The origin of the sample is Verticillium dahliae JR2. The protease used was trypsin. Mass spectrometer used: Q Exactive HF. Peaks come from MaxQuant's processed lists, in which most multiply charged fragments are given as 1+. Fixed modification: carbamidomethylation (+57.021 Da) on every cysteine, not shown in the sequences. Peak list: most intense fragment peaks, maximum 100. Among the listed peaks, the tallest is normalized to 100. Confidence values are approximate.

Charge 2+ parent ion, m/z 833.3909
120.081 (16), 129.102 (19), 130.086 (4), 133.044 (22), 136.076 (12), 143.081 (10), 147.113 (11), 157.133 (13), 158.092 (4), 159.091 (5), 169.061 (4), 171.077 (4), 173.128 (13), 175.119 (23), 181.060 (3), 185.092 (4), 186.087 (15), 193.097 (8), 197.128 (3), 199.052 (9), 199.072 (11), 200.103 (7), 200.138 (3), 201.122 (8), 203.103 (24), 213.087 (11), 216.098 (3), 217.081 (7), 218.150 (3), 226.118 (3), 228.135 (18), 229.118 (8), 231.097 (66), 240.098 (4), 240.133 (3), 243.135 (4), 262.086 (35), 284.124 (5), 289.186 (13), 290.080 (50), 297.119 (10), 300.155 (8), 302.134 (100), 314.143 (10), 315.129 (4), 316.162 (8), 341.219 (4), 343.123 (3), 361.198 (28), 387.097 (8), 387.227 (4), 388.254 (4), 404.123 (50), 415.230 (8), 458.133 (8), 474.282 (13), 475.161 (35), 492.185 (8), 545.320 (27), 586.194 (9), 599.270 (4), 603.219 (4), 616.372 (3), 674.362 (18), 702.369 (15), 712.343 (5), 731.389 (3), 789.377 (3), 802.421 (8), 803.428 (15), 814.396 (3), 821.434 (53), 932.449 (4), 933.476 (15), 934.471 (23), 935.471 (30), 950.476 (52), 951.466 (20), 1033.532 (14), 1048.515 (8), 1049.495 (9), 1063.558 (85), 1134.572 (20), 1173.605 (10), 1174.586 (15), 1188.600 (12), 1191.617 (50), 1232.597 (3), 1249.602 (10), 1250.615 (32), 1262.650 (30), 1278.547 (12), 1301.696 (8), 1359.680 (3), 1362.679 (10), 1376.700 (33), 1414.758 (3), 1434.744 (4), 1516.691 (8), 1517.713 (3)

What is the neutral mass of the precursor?
The value is 1664.767 Da, the product of (m/z − 1.00728) and 2.

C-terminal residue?
It is arginine (R).

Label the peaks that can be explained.
175.119 [y1+ +R] | 361.198 [y2+ +W] | 474.282 [y3+ +I] | 545.320 [y4+ +A] | 674.362 [y5+ +E] | 821.434 [y6+ +F] | 950.476 [y7+ +E] | 1063.558 [y8+ +L] | 1191.617 [y9+ +Q] | 1262.650 [y10+ +A] | 1376.700 [y11+ +N] | 290.080 [b2+ +CE] | 404.123 [b3+ +N] | 475.161 [b4+ +A] | 603.219 [b5+ +Q] | 158.092 [y1-NH3+] | 803.428 [y6-H2O+] | 1173.605 [y9-H2O+] | 1174.586 [y9-NH3+] | 1359.680 [y11-NH3+] | 387.097 [b3-NH3+] | 458.133 [b4-NH3+] | 586.194 [b5-NH3+] | 133.044 [a1+] | 262.086 [a2+] | 186.087 [internal NA] | 200.103 [internal AQ] | 243.135 [internal LE] | 297.119 [internal ENA-H2O] | 315.129 [internal ENA] | 120.081 [imm(F)] | 159.091 [imm(W)]

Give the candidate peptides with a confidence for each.
CENAQLEFEAIWR
Confidence: 99%
Runners-up: none close

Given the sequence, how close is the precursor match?
The deviation from the calculated m/z of 833.3881 is +3.3 ppm.

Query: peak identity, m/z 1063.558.
That peak, m/z 1063.558, is y8+: the last 8 residues (LEFEAIWR), charge 1+.